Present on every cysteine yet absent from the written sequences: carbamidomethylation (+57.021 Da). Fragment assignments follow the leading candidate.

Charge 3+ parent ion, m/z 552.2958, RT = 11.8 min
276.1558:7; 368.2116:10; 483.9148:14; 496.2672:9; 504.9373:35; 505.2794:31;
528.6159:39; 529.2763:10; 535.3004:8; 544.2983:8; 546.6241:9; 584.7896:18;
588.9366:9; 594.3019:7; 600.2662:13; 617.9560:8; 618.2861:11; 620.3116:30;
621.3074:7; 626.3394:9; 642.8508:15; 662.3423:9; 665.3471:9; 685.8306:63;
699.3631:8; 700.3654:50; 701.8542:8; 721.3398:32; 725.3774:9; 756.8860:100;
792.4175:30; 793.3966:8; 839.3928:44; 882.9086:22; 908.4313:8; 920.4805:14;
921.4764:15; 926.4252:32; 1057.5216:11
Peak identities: 535.3004 (y5); 792.4175 (y7); 920.4805 (y9); 1057.5216 (y10); 529.2763 (y10++); 642.8508 (y12++); 700.3654 (y13++); 504.9373 (y14+++); 528.6159 (y15+++); 368.2116 (b7++); 496.2672 (b10++); 546.6241 (prec-NH3+++); 921.4764 (y9 iso1)
Likeliest peptide: AALN[Deamidated]KVHGAQESVTTK
Match confidence: highly likely, 85%
Chemical formula: C70H119N21O25
Calculated monoisotopic mass: 1653.8686 Da
Mass error: -1.8 ppm
Cleavages seen: 9 of 15
Taxon: Myxococcus xanthus
Neutral mass: 1653.866 Da
Order not fixed by the main ion series: K5-V6, G8-A9, S12-K16

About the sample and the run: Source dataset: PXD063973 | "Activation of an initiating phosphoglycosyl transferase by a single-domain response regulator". The sample derives from Myxococcus xanthus DK 1622. Experimental condition: strain: DK1622 background; material: cells. Protein digestion was performed with trypsin. For these measurements the instrument was Orbitrap Exploris 480 and fragmentation was done by HCD.